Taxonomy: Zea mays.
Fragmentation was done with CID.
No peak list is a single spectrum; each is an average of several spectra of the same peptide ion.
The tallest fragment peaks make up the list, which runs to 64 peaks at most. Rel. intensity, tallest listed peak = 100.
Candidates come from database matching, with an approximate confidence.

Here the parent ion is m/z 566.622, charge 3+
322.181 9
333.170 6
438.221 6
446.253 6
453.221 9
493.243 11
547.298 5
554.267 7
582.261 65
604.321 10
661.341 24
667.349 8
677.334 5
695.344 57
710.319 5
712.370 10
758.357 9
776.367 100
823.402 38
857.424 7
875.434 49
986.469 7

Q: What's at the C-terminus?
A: Lysine (K)

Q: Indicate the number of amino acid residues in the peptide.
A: 16 amino acid residues.

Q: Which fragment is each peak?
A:
y3	333.170
y4	446.253
y5	547.298
y6	604.321
y7	661.341
y8	776.367
y9	875.434
y9^2	438.221
b3	322.181
b4	453.221
b5	582.261
b6	695.344
b7	823.402
y8-H2O	758.357
y9-H2O	857.424
y10-NH3	986.469
y10-H2O^2	493.243
b6-H2O	677.334
a5	554.267
a6	667.349

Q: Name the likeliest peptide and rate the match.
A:
1. AHLMEIQVN[+0.9840]GGTIADK, probability 0.99